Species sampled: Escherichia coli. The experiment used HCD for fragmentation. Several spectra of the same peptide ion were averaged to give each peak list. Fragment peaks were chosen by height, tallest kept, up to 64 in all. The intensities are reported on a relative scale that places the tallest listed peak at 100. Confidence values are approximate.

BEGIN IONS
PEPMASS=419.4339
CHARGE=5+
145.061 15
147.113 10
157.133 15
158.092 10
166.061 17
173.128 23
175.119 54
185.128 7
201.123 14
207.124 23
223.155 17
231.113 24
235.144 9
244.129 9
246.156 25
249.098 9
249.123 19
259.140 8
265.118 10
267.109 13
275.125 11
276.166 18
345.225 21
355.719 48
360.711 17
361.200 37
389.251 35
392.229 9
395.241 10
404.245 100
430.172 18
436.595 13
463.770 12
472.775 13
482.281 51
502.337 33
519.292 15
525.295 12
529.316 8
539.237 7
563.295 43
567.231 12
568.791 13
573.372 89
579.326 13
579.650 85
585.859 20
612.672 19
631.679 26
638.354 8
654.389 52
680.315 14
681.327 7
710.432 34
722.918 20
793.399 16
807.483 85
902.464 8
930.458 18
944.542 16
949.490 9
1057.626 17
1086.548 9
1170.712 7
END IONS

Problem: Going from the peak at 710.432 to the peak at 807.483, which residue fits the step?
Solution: Subtraction gives 97.051, which matches the residue mass of proline (P) (97.053).

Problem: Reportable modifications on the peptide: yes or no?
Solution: No reportable modification.

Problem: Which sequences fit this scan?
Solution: LSGVYEHHILHPHALLTR
Estimated confidence: high
Alternative assignments: none found

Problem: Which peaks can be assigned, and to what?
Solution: 404.245 is y7²⁺, 573.372 is y5, 579.650 is y14³⁺, 807.483 is y7, 175.119 is y1, 654.389 is y11²⁺, 482.281 is y12³⁺, 355.719 is y6²⁺, 389.251 is y3, 710.432 is y6, 502.337 is y4, 631.679 is y16³⁺, 173.128 is a2, 585.859 is y10²⁺, 722.918 is y12²⁺, 612.672 is y15³⁺, 276.166 is y2, 430.172 is int. YEH, 1057.626 is y9, 944.542 is y8, 157.133 is int. AL-CO, 145.061 is int. SG, 201.123 is b2, 436.595 is y11³⁺, 267.109 is int. EH, 472.775 is y8²⁺, 463.770 is y8-H2O²⁺, 525.295 is y13³⁺, 567.231 is int. YEHH, 275.125 is int. HH, 158.092 is y1-NH3, 395.241 is y7-H2O²⁺, 249.098 is int. EH-H2O, 244.129 is int. SGV, 529.316 is y9²⁺, 259.140 is y2-NH3, 185.128 is int. AL, 1170.712 is y10

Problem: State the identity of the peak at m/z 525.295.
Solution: The peak at m/z 525.295 is assigned to y13³⁺, which represents the last 13 residues (EHHILHPHALLTR), charge 3+.

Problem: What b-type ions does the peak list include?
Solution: b2.